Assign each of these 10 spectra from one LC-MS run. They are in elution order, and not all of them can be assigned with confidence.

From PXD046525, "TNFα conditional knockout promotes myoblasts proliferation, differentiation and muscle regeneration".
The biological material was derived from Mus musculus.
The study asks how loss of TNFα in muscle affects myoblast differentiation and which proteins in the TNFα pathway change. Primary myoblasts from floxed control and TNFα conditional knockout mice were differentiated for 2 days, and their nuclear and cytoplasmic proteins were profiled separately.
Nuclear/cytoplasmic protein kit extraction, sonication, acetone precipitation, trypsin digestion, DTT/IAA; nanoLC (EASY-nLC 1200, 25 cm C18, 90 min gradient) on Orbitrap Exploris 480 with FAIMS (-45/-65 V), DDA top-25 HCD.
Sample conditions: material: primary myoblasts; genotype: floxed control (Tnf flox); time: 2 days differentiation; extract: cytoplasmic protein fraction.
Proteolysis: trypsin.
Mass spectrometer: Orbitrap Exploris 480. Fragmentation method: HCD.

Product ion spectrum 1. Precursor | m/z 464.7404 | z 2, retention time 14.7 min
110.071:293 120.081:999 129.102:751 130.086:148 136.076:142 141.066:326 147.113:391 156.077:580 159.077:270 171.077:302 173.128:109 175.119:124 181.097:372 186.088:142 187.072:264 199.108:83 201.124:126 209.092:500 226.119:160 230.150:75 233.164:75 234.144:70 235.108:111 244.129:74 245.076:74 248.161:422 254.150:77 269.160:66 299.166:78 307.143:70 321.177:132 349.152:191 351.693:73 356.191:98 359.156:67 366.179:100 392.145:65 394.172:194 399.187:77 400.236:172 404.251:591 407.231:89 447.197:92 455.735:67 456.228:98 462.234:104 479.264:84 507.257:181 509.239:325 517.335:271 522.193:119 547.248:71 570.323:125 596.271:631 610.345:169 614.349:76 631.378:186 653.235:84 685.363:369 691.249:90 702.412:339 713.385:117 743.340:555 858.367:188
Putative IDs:
#1 DKDTLSIH, 0.85
What each peak is: 110.071 is imm H, 156.077 is y1, 226.119 is b2-H2O, 244.129 is b2, 269.160 is y2, 356.191 is y3, 359.156 is b3, 407.231 is y7^2, 455.735 is p-H2O^2, 456.228 is p-NH3^2, 570.323 is y5

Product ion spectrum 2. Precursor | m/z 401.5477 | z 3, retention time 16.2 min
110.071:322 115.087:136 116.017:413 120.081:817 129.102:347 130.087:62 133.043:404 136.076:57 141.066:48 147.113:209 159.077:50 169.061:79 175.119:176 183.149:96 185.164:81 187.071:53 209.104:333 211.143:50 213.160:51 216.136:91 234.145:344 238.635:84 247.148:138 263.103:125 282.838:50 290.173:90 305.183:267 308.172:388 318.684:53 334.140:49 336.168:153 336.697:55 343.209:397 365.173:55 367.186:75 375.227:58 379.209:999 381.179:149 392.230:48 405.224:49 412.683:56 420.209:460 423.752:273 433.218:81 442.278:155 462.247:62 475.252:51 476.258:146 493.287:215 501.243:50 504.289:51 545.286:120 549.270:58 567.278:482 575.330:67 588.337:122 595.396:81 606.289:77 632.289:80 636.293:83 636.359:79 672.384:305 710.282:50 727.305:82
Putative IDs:
#1 ST[Dehydrated]GEPLGHVPAR, 0.50
#2 S[Dehydrated]TGEPLGHVPAR, 0.25
#3 STGE[Dehydrated]PLGHVPAR, 0.15
What each peak is for the leading candidate: 110.071 is imm H, 175.119 is y1, 290.173 is y5^2, 308.172 is internal LGH, 318.684 is y6^2, 343.209 is y3, 375.227 is y7^2, 381.179 is b8^2, 405.224 is internal PLGH, 423.752 is y8^2, 442.278 is y4, 549.270 is b6-H2O, 567.278 is b6, 606.289 is b7-H2O, 636.359 is y6

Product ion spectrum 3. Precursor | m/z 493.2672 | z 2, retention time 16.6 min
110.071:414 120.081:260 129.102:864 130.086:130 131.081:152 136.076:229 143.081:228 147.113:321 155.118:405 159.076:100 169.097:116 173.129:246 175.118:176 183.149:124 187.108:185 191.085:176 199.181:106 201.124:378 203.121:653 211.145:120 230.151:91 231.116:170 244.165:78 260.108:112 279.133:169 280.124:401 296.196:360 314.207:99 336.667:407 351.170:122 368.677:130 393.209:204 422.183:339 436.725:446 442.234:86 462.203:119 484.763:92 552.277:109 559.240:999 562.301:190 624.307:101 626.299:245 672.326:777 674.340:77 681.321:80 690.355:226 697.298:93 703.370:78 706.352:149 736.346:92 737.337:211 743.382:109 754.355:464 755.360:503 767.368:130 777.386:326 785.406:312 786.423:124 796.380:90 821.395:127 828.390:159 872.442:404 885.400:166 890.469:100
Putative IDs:
#1 ISIIHSC[Carbamidomethyl]R, 0.99
What each peak is: 110.071 is imm H, 173.129 is a2, 175.118 is y1, 201.124 is b2, 280.124 is y4^2, 296.196 is b3-H2O, 314.207 is b3, 336.667 is y5^2, 393.209 is y6^2, 422.183 is y3, 436.725 is y7^2, 559.240 is y4, 672.326 is y5, 785.406 is y6, 872.442 is y7

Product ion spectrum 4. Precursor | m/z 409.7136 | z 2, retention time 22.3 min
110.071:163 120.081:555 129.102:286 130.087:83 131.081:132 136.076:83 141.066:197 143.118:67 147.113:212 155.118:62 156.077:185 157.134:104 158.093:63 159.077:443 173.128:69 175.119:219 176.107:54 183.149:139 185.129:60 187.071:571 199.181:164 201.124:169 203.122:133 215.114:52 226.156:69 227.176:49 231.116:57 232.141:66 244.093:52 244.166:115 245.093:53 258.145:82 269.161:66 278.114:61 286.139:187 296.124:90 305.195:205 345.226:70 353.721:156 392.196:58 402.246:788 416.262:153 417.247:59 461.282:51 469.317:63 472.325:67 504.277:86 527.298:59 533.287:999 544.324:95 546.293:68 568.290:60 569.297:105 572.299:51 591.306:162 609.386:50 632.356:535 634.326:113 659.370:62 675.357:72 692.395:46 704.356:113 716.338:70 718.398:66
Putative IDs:
#1 GEVMGIGR, 0.99
What each peak is: 158.093 is y1-NH3, 159.077 is a2, 175.119 is y1, 187.071 is b2, 203.122 is internal VM-CO, 215.114 is y2-NH3, 231.116 is internal VM, 232.141 is y2, 258.145 is a3, 286.139 is b3, 345.226 is y3, 402.246 is y4, 533.287 is y5, 632.356 is y6

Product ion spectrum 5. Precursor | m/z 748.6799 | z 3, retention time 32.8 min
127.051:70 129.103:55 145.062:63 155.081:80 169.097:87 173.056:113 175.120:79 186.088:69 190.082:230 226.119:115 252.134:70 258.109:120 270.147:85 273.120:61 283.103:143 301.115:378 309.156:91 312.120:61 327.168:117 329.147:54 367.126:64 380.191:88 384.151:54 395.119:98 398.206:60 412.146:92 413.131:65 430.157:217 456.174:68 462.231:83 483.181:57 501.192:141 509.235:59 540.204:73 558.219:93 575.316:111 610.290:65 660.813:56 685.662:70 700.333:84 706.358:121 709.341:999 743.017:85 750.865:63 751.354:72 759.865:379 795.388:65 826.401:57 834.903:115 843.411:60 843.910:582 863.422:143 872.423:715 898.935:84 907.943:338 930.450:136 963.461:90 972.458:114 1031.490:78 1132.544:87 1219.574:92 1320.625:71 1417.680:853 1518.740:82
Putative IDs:
#1 N[Deamidated]GQEAGPATPTSTTSHMLASER, 0.95
What each peak is: 145.062 is a2, 155.081 is internal GP, 169.097 is internal PA, 173.056 is b2, 175.120 is y1, 186.088 is internal GQ, 226.119 is internal AGP, 252.134 is internal PAT-H2O, 258.109 is internal QE, 270.147 is internal PAT, 273.120 is a3, 283.103 is b3-H2O, 301.115 is b3, 327.168 is internal GPAT, 329.147 is internal QEA, 412.146 is b4-H2O, 413.131 is b4-NH3, 430.157 is b4, 462.231 is y4, 483.181 is b5-H2O, 501.192 is b5, 540.204 is b6-H2O, 558.219 is b6, 575.316 is y5, 610.290 is y11^2, 660.813 is y12^2, 700.333 is y13-H2O^2, 706.358 is y6, 709.341 is y13^2, 750.865 is y14-H2O^2, 751.354 is y14-NH3^2, 759.865 is y14^2, 795.388 is y15^2, 826.401 is y7-NH3, 834.903 is y16-H2O^2, 843.411 is y7, 843.910 is y16^2, 863.422 is y17-H2O^2, 872.423 is y17^2, 898.935 is y18-H2O^2, 907.943 is y18^2, 930.450 is y8, 963.461 is y19-H2O^2, 972.458 is y19^2, 1031.490 is y9, 1132.544 is y10, 1219.574 is y11, 1320.625 is y12, 1417.680 is y13, 1518.740 is y14

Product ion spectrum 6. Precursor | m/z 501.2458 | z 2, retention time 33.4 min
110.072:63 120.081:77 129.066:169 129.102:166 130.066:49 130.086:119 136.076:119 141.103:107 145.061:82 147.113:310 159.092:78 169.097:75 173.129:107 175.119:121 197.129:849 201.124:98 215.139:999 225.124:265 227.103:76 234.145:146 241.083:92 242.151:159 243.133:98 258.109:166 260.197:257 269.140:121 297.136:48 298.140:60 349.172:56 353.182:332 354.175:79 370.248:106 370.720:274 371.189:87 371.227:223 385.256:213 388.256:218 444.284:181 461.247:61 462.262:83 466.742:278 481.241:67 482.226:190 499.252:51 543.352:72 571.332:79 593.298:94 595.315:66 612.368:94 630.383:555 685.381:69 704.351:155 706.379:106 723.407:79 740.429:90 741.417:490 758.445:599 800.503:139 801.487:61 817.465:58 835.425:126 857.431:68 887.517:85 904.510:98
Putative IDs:
#1 SGGN[Deamidated]NWPLR, 0.75
What each peak is: 145.061 is b2, 159.092 is imm W, 175.119 is y1, 385.256 is y3, 571.332 is y4, 685.381 is y5, 857.431 is y7

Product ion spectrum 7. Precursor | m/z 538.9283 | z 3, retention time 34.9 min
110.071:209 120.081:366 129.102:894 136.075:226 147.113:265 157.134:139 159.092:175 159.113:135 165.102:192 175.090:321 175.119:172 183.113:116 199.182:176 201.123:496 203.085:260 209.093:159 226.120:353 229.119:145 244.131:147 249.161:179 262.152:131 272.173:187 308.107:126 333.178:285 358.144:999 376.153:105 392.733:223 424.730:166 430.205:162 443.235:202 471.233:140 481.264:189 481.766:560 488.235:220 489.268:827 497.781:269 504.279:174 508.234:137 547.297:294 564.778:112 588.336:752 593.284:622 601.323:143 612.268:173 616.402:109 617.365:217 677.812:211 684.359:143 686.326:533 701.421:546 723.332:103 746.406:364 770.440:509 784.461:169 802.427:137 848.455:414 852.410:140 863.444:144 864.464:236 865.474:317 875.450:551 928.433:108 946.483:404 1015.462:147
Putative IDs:
#1 DKWGLSDEHFQPR, 0.99
What each peak is: 110.071 is imm H, 120.081 is imm F, 159.092 is imm W, 175.119 is y1, 226.120 is b2-H2O, 244.131 is b2, 272.173 is y2, 430.205 is b3, 508.234 is y8^2, 547.297 is y4, 564.778 is y9^2, 593.284 is y10^2, 677.812 is y11-NH3^2, 684.359 is y5, 686.326 is y11^2, 928.433 is y7, 1015.462 is y8

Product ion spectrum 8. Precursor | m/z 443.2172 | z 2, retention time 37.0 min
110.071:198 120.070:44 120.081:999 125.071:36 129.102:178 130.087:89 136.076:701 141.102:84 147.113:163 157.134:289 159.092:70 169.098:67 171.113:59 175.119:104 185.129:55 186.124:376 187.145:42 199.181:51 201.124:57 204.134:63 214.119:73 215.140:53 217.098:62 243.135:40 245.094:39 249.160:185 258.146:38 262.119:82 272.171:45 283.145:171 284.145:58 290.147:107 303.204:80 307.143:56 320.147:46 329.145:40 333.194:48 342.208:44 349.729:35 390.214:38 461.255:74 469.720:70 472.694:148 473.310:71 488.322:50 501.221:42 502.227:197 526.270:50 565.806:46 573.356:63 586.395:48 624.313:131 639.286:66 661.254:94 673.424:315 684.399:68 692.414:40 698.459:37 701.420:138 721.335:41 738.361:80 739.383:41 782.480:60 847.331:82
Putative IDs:
#1 FNYAGWK, 0.95
What each peak is: 120.081 is imm F, 129.102 is y1-H2O, 130.087 is y1-NH3, 136.076 is imm Y, 147.113 is y1, 159.092 is imm W, 245.094 is b2-NH3, 262.119 is b2, 333.194 is y2, 390.214 is y3, 461.255 is y4, 624.313 is y5, 721.335 is y6-NH3, 738.361 is y6

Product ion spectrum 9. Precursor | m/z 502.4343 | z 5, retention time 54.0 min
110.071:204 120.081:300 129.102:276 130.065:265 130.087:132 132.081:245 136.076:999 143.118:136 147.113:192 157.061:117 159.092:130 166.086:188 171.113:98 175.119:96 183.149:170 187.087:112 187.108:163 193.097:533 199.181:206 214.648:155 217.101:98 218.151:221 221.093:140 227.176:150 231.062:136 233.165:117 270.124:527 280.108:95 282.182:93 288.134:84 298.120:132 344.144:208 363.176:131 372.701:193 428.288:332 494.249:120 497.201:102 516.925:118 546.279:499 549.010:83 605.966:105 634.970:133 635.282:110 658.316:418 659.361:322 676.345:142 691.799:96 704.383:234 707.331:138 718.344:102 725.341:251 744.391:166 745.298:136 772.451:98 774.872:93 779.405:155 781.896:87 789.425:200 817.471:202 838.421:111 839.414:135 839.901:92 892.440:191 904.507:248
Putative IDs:
#1 EWGYASHN[Deamidated]GPDHWHELYPIAK, 0.85
What each peak is: 110.071 is imm H, 129.102 is y1-H2O, 130.087 is y1-NH3, 136.076 is imm Y, 147.113 is y1, 159.092 is imm W, 214.648 is y4^2, 218.151 is y2, 282.182 is internal PIA, 288.134 is a2, 298.120 is b2-H2O, 428.288 is y4, 658.316 is y17^3, 781.896 is y13^2, 839.414 is y14^2

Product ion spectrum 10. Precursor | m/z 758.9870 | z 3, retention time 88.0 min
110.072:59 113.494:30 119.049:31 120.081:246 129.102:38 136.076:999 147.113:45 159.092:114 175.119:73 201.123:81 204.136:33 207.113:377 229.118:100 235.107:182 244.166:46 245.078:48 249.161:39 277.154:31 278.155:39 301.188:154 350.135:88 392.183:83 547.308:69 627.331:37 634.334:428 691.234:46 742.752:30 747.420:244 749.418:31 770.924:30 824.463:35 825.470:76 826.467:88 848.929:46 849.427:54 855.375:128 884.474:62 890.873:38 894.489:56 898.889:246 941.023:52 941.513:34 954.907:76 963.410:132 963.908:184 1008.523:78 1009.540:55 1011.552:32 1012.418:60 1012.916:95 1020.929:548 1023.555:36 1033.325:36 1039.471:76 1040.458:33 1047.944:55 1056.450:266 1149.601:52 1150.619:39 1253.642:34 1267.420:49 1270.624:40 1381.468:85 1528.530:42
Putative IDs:
#1 YADESGNMDFDNFISC[Carbamidomethyl]LVR with a sodium ion in place of a proton (+21.982 Da) (unlocalised), 0.90
What each peak is: 120.081 is imm F, 136.076 is imm Y, 175.119 is y1, 201.123 is internal IS, 207.113 is a2, 235.107 is b2, 245.078 is internal DE, 350.135 is b3, 547.308 is y4, 634.334 is y5, 747.420 is y6, 855.375 is y14^2, 894.489 is y7, 898.889 is y15^2, 954.907 is y16-NH3^2, 963.410 is y16^2, 963.908 is y16^2 iso1, 1008.523 is y8, 1012.418 is y17-NH3^2, 1012.916 is y17-NH3^2 iso1, 1020.929 is y17^2, 1056.450 is y18^2, 1267.420 is b11, 1270.624 is y10, 1381.468 is b12, 1528.530 is b13